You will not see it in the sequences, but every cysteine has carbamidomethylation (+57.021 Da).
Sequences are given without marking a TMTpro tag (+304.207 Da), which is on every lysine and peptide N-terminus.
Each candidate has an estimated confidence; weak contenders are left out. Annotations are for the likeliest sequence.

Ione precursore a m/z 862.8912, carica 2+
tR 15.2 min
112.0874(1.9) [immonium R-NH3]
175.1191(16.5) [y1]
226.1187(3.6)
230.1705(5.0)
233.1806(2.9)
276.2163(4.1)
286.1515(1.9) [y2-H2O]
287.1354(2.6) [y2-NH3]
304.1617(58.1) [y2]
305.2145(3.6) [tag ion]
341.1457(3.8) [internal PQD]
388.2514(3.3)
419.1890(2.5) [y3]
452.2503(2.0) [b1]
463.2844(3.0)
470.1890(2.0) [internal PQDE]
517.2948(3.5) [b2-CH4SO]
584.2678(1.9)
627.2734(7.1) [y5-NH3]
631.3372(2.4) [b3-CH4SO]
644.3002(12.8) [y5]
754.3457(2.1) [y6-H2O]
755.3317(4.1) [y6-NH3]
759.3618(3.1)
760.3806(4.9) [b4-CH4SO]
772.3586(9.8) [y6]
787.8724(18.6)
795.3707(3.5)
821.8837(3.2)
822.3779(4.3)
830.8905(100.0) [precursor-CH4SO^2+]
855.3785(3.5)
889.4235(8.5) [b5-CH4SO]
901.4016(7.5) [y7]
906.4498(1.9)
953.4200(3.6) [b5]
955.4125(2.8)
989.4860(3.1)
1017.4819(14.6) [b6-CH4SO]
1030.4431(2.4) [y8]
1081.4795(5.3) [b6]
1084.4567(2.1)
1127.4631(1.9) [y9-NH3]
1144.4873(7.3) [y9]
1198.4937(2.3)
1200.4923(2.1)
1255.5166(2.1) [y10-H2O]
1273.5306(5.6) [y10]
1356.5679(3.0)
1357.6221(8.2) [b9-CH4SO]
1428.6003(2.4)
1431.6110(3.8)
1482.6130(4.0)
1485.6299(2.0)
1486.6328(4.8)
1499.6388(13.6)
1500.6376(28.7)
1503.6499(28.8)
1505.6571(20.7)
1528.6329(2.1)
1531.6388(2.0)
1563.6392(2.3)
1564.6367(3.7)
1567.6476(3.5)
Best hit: M(ox)ENEEQPQDER (near certain)
PTMs: oxidation on M1; Protein match: Transcription elongation factor A protein-like 4 (TCEAL4, Q96EI5); Species: Homo sapiens; Observed mass: 1723.768 Da

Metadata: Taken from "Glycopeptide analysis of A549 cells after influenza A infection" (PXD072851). Sample conditions: organism: Homo sapiens; influenza A virus; strain: A549; material: cells; fraction: F14. Protease for the digest: trypsin. The experiment used HCD for fragmentation.